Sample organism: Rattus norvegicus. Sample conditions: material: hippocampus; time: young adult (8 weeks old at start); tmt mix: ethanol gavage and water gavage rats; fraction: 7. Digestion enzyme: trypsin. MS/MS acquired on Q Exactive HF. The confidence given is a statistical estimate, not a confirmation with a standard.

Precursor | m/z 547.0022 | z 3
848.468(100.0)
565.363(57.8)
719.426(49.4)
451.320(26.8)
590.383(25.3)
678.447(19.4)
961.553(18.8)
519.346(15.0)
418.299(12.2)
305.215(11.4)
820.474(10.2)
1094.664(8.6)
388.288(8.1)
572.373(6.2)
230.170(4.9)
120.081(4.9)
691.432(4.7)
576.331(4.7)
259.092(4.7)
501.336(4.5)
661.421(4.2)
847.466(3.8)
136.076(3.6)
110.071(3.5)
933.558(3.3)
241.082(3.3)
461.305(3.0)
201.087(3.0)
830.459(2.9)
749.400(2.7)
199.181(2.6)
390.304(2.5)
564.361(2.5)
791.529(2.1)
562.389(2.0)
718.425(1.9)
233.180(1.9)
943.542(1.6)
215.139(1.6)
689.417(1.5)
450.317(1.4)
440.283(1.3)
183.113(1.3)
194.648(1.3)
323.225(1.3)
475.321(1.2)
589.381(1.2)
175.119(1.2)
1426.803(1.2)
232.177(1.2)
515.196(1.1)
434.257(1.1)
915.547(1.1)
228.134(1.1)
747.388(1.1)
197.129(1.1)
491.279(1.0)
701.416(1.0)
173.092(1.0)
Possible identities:
#1 (+304.21)-LTAEELLNK(+304.21)	0.99
Mods: a TMTpro tag on the N-terminus and a TMTpro tag on K9; Mass error: -0.1 ppm; Cleavages seen: 8 of 8; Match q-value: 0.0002
Annotated peaks: TA internal at 173.092, AE internal at 201.087, LN internal at 228.134, EE-H2O internal at 241.082, EE internal at 259.092, tag ion at 305.215, a1 at 390.304, b1 at 418.299, y1 at 451.320, b2-H2O at 501.336, b2 at 519.346, a3 at 562.389, y2 at 565.363, b3-H2O at 572.373, b3 at 590.383, y3-NH3 at 661.421, y3 at 678.447, a4 at 691.432, b4-H2O at 701.416, b4 at 719.426, y4 at 791.529, a5 at 820.474, b5-H2O at 830.459, b5 at 848.468, a6 at 933.558, b6-H2O at 943.542, b6 at 961.553